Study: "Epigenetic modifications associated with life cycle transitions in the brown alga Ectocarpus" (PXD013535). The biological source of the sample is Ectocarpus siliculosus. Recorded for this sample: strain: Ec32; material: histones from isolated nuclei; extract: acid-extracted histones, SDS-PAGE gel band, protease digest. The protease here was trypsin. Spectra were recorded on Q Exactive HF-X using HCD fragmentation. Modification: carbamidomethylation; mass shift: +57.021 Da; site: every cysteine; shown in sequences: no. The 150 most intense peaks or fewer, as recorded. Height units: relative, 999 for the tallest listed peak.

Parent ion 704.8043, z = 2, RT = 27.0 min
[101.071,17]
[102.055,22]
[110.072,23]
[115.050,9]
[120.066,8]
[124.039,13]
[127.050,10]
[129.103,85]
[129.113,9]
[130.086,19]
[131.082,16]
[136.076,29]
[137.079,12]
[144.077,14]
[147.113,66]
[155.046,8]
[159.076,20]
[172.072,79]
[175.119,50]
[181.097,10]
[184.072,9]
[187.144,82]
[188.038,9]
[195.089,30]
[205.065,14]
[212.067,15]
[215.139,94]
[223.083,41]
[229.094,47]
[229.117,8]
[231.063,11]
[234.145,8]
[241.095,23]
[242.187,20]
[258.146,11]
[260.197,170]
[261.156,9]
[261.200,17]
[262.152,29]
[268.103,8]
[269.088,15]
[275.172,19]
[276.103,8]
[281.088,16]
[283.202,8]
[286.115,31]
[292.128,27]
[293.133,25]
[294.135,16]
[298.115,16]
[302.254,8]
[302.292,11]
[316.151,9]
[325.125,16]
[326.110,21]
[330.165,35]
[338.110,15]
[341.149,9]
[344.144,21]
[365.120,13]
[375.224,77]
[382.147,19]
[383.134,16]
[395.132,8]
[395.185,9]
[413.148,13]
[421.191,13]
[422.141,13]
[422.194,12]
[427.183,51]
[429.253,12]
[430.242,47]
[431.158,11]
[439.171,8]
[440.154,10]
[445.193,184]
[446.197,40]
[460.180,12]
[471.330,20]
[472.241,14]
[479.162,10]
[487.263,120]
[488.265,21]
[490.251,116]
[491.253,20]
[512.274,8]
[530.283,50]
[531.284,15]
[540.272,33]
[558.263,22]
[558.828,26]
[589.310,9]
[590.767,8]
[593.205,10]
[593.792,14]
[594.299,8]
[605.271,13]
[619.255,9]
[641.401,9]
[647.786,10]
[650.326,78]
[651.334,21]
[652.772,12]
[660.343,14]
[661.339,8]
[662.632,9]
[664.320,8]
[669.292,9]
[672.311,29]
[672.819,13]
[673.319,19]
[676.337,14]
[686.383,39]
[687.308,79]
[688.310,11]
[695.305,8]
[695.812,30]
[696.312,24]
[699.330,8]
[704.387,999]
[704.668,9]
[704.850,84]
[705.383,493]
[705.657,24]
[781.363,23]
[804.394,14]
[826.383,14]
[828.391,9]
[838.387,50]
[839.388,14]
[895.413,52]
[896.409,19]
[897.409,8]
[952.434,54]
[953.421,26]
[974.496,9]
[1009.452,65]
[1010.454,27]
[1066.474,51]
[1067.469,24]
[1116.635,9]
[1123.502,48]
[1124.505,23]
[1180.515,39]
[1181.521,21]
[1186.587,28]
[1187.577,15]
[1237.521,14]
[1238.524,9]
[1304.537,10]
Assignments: y1 +R at 175.119; y2 +S at 262.152; y4 +PA at 430.242; y5 +G at 487.263; y6 +Y at 650.326; y7 +M at 781.363; y8 +G at 838.387; y9 +G at 895.413; y10 +G at 952.434; y11 +G at 1009.452; y12 +G at 1066.474; y13 +G at 1123.502; y14 +G at 1180.515; y14++ at 590.767; y16++ +GG at 647.786; b2 +NG at 172.072; b3 +G at 229.094; b4 +G at 286.115; b2-NH3 at 155.046; b3-NH3 at 212.067; b4-H2O at 268.103; b4-NH3 at 269.088; b5-H2O at 325.125; b5-NH3 at 326.110; b6-H2O at 382.147; b6-NH3 at 383.134; b7-H2O at 439.171; b7-NH3 at 440.154; a2 at 144.077; Imm-R at 129.113; Imm-Y at 136.076; y5 M+1 at 488.265; y6 M+1 at 651.334; y8 M+1 at 839.388; y9 M+1 at 896.409; y9 M+2 at 897.409; y11 M+1 at 1010.454; y12 M+1 at 1067.469; y13 M+1 at 1124.505; y14 M+1 at 1181.521
Interpretation: NGGGGGGGGGMYGPASR - firm
Chemical formula: C55H85N21O21S
Mass error: -0.6 ppm
Matched intensity: 23%
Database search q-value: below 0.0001
Protein: RRM domain-containing protein (Esi_0144_0071, D7FKJ7)
Protein positions: 383-399
Residues the ladder does not order: P14-A15